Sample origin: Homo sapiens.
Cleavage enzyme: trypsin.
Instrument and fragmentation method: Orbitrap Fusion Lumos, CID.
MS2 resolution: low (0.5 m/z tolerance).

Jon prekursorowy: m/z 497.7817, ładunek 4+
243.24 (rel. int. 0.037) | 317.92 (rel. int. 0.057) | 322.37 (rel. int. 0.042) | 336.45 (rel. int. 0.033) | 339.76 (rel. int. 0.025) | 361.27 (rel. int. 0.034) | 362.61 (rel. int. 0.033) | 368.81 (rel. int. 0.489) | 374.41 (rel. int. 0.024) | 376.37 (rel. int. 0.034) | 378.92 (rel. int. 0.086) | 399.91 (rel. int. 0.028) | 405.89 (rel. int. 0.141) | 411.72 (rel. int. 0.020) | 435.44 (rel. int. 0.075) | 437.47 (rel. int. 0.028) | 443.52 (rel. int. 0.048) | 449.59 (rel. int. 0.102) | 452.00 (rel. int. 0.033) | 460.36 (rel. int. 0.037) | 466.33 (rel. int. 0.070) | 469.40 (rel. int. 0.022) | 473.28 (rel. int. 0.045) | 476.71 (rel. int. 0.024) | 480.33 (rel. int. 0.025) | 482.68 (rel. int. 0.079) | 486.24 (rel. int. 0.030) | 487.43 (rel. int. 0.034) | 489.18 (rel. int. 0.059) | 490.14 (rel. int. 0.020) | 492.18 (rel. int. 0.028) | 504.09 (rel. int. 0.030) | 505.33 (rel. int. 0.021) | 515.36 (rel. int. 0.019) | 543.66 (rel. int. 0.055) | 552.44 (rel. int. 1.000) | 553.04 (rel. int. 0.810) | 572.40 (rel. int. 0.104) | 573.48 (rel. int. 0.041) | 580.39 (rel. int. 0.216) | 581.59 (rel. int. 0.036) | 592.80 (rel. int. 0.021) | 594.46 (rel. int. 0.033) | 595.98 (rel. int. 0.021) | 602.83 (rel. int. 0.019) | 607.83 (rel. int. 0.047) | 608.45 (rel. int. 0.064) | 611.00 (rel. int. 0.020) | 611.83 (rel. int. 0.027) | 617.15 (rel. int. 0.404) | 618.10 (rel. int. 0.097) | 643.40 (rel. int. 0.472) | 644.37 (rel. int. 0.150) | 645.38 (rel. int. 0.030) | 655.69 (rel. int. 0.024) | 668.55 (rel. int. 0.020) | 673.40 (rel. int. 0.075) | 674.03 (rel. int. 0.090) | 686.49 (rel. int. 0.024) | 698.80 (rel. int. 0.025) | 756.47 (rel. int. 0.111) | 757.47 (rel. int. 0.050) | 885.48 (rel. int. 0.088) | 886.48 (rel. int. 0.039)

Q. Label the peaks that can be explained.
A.
* 435.44 = y8 2+
* 552.44 = y10 2+
* 368.81 = y10 3+
* 617.15 = y11 2+
* 449.59 = y12 3+
* 361.27 = b1
* 515.36 = b3
* 572.40 = b4
* 643.40 = b5
* 756.47 = b6
* 378.92 = b6 2+
* 885.48 = b7
* 573.48 = b4 M+1
* 644.37 = b5 M+1
* 757.47 = b6 M+1
* 886.48 = b7 M+1

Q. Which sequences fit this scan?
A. [+229.1629]-MPGGALEPHAGLRPLSR
Confidence: 99%
Other candidates: none close

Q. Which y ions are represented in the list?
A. y8, y10, y11 and y12.

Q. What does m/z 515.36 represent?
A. The ion b3 accounts for m/z 515.36: the first 3 residues (MPG), charge 1+.